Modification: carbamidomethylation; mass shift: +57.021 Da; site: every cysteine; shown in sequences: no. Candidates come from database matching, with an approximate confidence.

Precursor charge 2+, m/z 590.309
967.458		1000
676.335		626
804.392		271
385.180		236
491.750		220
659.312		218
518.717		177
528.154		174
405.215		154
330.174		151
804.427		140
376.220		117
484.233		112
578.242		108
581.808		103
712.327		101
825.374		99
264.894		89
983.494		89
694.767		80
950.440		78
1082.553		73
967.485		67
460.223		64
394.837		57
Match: VIYQNQSATR
Probability: 90%
Modifications: none
Monoisotopic mass: 1178.6044 Da
Backbone bonds with an ion: 3 of 9
Protein: DUF4393 domain-containing protein (Fjoh_4287, A5FBW8)
Order not shown by the fragments: V1-I2, N5-R10
Fragment annotation: 676.335 y6; 804.392 y7; 967.458 y8; 484.233 y8++; 376.220 b3; 330.174 y3-NH3; 659.312 y6-NH3; 950.440 y8-NH3; 405.215 internal-IYQ

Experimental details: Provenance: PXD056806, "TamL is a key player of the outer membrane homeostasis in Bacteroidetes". Organism(s): Flavobacterium johnsoniae. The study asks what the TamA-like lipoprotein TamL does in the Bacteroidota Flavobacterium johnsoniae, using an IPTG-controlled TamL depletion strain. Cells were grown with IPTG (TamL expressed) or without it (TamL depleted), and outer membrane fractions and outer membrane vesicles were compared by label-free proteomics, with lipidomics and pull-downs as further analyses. Sample details: medium: CYE medium. The protease used was trypsin. Mass spectrometer used: timsTOF Pro.